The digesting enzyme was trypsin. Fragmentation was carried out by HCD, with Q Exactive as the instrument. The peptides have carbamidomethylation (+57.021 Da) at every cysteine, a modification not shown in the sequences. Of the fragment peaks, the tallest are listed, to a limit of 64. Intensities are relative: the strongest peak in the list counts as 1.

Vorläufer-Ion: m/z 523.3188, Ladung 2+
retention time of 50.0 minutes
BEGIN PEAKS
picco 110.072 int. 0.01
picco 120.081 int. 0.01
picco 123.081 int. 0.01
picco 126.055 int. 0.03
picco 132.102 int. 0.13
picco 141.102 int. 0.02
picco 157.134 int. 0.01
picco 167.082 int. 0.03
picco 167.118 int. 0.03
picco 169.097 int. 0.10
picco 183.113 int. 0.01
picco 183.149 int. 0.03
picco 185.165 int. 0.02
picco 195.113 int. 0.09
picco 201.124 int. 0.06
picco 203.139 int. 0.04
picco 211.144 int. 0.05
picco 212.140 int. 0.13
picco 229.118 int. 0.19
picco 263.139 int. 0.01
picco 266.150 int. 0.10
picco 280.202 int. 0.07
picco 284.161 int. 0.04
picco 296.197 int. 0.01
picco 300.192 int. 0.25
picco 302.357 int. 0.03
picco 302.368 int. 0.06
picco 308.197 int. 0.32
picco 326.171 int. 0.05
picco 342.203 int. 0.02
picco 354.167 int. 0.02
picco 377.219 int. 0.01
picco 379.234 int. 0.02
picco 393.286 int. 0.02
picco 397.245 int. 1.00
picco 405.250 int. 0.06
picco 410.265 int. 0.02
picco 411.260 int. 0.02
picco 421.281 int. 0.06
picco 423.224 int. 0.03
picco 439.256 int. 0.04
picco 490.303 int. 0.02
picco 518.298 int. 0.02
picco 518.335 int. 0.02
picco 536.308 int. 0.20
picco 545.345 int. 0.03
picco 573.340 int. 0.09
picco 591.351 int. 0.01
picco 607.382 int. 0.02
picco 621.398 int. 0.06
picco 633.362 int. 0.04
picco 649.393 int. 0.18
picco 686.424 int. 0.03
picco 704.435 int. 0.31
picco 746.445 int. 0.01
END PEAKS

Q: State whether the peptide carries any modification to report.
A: The answer is no.

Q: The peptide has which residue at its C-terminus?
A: L/I (leucine or isoleucine).

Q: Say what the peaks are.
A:
* 132.102 = y1 +L
* 203.139 = y2 +A
* 300.192 = y3 +P
* 397.245 = y4 +P
* 607.382 = y6 +PL
* 704.435 = y7 +P
* 229.118 = b2 +ID
* 342.203 = b3 +I
* 439.256 = b4 +P
* 536.308 = b5 +P
* 649.393 = b6 +L
* 746.445 = b7 +P
* 379.234 = y4-H2O
* 518.298 = b5-H2O
* 201.124 = a2
* 411.260 = a4
* 621.398 = a6
* 141.102 = internal PA-CO
* 167.118 = internal PP-CO
* 169.097 = internal PA
* 183.149 = internal IP-CO
* 195.113 = internal PP
* 211.144 = internal IP
* 266.150 = internal PPA
* 308.197 = internal IPP
* 326.171 = internal DIP
* 405.250 = internal PPLP
* 421.281 = internal IPPL
* 423.224 = internal DIPP
* 573.340 = internal PPLPPA

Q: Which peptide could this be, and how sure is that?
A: IDIPPLPPAL
Match probability: 99%

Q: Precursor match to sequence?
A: The deviation from the calculated m/z of 523.3182 is +1.1 ppm.

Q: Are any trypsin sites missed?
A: Missed sites: 0.

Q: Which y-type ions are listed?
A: y1, y2, y3, y4, y6 and y7.

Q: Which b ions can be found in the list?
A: b2, b3, b4, b5, b6 and b7.